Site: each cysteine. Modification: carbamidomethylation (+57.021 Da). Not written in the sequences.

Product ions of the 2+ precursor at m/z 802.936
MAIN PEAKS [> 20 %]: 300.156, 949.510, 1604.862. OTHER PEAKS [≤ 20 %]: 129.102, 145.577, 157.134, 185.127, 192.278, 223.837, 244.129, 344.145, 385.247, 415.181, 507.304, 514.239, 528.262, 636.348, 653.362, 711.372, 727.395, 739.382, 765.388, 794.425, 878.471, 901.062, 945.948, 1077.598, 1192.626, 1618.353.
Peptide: LADLDKALEEGFRK
Posterior probability: 99%
Mods: none | Theoretical neutral mass: 1603.8570 Da | Bond coverage: 9 of 13 | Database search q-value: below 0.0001 | Source protein: A-type ATP synthase subunit A (atpA, A0A060HN08) | Protein positions: 572-585 | Organism: Nitrososphaera viennensis | Neutral mass: 1603.857 Da | Order not fixed by the main ion series: L1-A2, G11-K14
Peak identities:
  129.102 y1-H2O
  157.134 a2
  185.127 b2
  244.129 int. DK
  300.156 b3
  344.145 int. DLD
  415.181 int. ADLD
  507.304 y4
  528.262 b5
  636.348 y5
  653.362 y11++
  727.395 b7
  765.388 y6
  794.425 p-NH3++
  878.471 y7
  949.510 y8
  1077.598 y9
  1192.626 y10
  1604.862 p

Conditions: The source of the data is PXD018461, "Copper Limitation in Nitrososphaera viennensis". Species of origin: Nitrososphaera viennensis EN76. The sample: strain: EN76; material: cells; treatment: copper limitation (TETA chelator); time: 13 days; extract: TRIzol protein extract. Proteins were proteolysed with trypsin. Note that the instrument was Q Exactive Plus. Multiply charged fragments may be listed at their singly charged m/z, since the data were charge-deconvoluted.